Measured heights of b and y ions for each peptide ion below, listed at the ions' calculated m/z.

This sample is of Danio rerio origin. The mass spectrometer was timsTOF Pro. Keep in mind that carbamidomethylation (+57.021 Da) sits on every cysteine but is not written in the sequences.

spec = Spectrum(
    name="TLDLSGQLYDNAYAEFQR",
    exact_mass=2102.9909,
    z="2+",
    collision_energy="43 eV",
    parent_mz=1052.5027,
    mz=[303.178, 330.166, 443.250, 450.246, 530.282, 579.289, 587.304, 650.326, 715.362, 813.389, 828.446, 884.426, 991.509, 998.469, 1113.496, 1291.616, 1454.680],
    y=[0.38, 1.00, 0.88, 0.97, 0.98, 0.84, 0.17, 0.59, 0.47, 0.71, 0.33, 0.41, 0.34, 0.59, 0.57, 0.41, 0.50],
    label=["y2", "b3", "b4", "y3", "b5", "y4", "b6", "y5", "b7", "y6", "b8", "y7", "b9", "y8", "y9", "b12", "b13"]
)

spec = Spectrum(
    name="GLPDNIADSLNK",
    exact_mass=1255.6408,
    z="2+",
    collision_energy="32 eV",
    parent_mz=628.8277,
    mz=[374.240, 461.272, 497.235, 576.299, 610.320, 647.336, 681.357, 760.420, 874.463, 883.416, 989.490, 1086.543],
    y=[0.27, 0.42, 0.11, 0.22, 0.17, 1.00, 0.07, 0.37, 0.11, 0.29, 0.05, 0.05],
    label=["y3", "y4", "b5", "y5", "b6", "y6", "b7", "y7", "y8", "b9", "y9", "y10"]
)

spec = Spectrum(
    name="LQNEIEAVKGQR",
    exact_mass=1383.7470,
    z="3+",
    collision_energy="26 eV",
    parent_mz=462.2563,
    mz=[175.119, 242.150, 244.651, 294.185, 303.178, 329.703, 356.193, 360.199, 394.225, 450.767, 485.235, 488.294, 515.288, 572.309, 587.362, 598.320, 636.339, 658.399, 727.362, 787.442, 900.526, 1029.569, 1143.612],
    y=[0.04, 0.05, 0.07, 0.08, 0.05, 0.22, 0.07, 0.57, 0.19, 0.11, 0.08, 1.00, 0.26, 0.27, 0.33, 0.04, 0.09, 0.47, 0.06, 0.65, 0.25, 0.08, 0.04],
    label=["y1", "b2", "y4^2+", "y5^2+", "y2", "y6^2+", "b3", "y3", "y7^2+", "y8^2+", "b4", "y4", "y9^2+", "y10^2+", "y5", "b5", "y11^2+", "y6", "b6", "y7", "y8", "y9", "y10"]
)

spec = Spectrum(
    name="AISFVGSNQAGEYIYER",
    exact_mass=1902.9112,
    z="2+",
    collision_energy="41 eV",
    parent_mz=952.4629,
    mz=[272.160, 304.162, 419.229, 467.225, 518.297, 580.309, 743.372, 776.394, 904.452, 929.436, 975.489, 1000.473, 1329.607, 1386.628],
    y=[0.76, 0.95, 0.18, 1.00, 0.58, 0.16, 0.44, 0.22, 0.76, 0.87, 0.64, 0.71, 0.78, 0.42],
    label=["b3", "y2", "b4", "y3", "b5", "y4", "y5", "b8", "b9", "y7", "b10", "y8", "y11", "y12"]
)

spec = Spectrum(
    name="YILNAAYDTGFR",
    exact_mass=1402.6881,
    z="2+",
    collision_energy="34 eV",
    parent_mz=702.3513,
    mz=[277.155, 379.209, 390.239, 480.257, 504.282, 575.319, 595.283, 758.347, 829.384, 900.421, 1014.464, 1127.548, 1240.632],
    y=[0.59, 0.50, 0.41, 1.00, 0.34, 0.18, 0.19, 0.36, 0.44, 0.35, 0.40, 0.88, 0.11],
    label=["b2", "y3", "b3", "y4", "b4", "b5", "y5", "y6", "y7", "y8", "y9", "y10", "y11"]
)

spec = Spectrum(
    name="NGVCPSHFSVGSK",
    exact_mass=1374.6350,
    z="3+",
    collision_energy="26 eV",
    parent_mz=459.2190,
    mz=[234.145, 271.140, 291.166, 381.201, 390.235, 424.717, 431.171, 473.243, 477.267, 553.258, 602.793, 615.272, 624.335, 631.303, 761.394, 848.426, 945.479, 1105.510],
    y=[0.52, 0.28, 0.36, 0.47, 0.34, 0.42, 0.07, 0.63, 0.44, 1.00, 0.41, 0.20, 0.37, 0.62, 0.51, 0.43, 0.20, 0.09],
    label=["y2", "b3", "y3", "y7^2+", "y4", "y8^2+", "b4", "y9^2+", "y5", "y10^2+", "y11^2+", "b12^2+", "y6", "y12^2+", "y7", "y8", "y9", "y10"]
)

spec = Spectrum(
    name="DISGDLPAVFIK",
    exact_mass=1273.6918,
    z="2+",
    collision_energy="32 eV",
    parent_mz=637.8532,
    mz=[229.118, 260.197, 316.150, 373.172, 407.265, 488.199, 506.334, 577.371, 601.283, 674.424, 769.373, 787.508, 902.535, 959.556, 1046.588],
    y=[0.44, 0.48, 0.47, 0.51, 0.62, 1.00, 0.42, 0.14, 0.32, 0.19, 0.09, 0.36, 0.09, 0.23, 0.10],
    label=["b2", "y2", "b3", "b4", "y3", "b5", "y4", "y5", "b6", "y6", "b8", "y7", "y8", "y9", "y10"]
)

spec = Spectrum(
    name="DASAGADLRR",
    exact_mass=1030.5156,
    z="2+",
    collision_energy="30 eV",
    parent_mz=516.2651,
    mz=[274.103, 331.220, 345.140, 402.162, 444.304, 473.199, 559.331, 588.226, 630.368, 687.390, 758.427, 845.459, 857.411],
    y=[0.37, 0.43, 0.11, 0.12, 1.00, 0.10, 0.47, 0.11, 0.30, 0.53, 0.24, 0.58, 0.48],
    label=["b3", "y2", "b4", "b5", "y3", "b6", "y4", "b7", "y5", "y6", "y7", "y8", "b9"]
)